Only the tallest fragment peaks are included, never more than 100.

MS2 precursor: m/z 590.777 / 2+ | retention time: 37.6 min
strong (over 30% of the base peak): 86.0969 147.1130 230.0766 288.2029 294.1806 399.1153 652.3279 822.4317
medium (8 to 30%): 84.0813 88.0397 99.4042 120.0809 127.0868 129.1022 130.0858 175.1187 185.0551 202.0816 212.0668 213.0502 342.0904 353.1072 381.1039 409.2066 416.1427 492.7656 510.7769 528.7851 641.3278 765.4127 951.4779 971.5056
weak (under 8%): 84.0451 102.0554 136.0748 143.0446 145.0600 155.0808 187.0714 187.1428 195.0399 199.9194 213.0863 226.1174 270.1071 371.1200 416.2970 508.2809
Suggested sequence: DNEGIGSVDFK - 99%
Matched intensity: 71%; Observed mass: 1179.539 Da; Order not fixed by the main ion series: D1-N2, G6-S7
Peak labels: 84.0451 [Imm-E-H2O] | 84.0813 [Imm-K-NH3] | 86.0969 [Imm-L/I] | 88.0397 [a1] | 102.0554 [Imm-E] | 120.0809 [Imm-F] | 129.1022 [y1-H2O] | 130.0858 [y1-NH3] | 145.0600 [internal-GS] | 147.1130 [y1] | 187.0714 [internal-EG] | 202.0816 [a2] | 212.0668 [b2-H2O] | 213.0502 [b2-NH3] | 230.0766 [b2] | 294.1806 [y2] | 342.0904 [b3-NH3] | 399.1153 [b4-NH3] | 409.2066 [y3] | 416.1427 [b4] | 508.2809 [y4] | 652.3279 [y6] | 765.4127 [y7] | 822.4317 [y8] | 951.4779 [y9]

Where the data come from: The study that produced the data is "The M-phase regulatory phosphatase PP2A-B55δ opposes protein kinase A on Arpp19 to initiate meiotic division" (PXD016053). The sample under study is from Xenopus laevis. The sample was digested using trypsin. Spectrometer: Q Exactive Plus.